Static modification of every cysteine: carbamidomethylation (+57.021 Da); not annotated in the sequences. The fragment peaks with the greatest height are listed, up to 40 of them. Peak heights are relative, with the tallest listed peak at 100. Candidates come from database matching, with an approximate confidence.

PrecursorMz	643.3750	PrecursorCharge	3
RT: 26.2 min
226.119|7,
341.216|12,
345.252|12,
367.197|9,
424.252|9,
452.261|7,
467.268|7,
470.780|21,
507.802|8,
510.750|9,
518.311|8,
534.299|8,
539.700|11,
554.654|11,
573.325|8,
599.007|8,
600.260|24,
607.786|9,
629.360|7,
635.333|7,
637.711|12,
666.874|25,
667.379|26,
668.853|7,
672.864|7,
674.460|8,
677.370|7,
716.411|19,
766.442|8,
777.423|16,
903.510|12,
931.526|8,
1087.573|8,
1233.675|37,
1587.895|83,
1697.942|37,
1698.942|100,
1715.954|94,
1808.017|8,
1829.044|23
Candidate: VLQGVVVSDKN[Deamidated]DKTVVVK, probability 0.75
Assignments: 341.216 (b3), 345.252 (y3), 452.261 (y8(2+)), 507.802 (y9-NH3(2+)), 666.874 (y12(2+)), 667.379 (y12(2+)+i), 716.411 (y13(2+)), 903.510 (y8), 1233.675 (y11), 1587.895 (y15), 1697.942 (y16-H2O), 1698.942 (y16-NH3), 1715.954 (y16), 1829.044 (y17)

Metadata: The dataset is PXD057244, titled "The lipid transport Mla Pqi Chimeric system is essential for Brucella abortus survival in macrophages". Species sampled: Brucella abortus. Sample conditions: material: cell lysate; extract: Strep-tag affinity pull-down of MpcA (MagStrep XT beads). The proteins were cleaved with trypsin. Run on timsTOF Pro.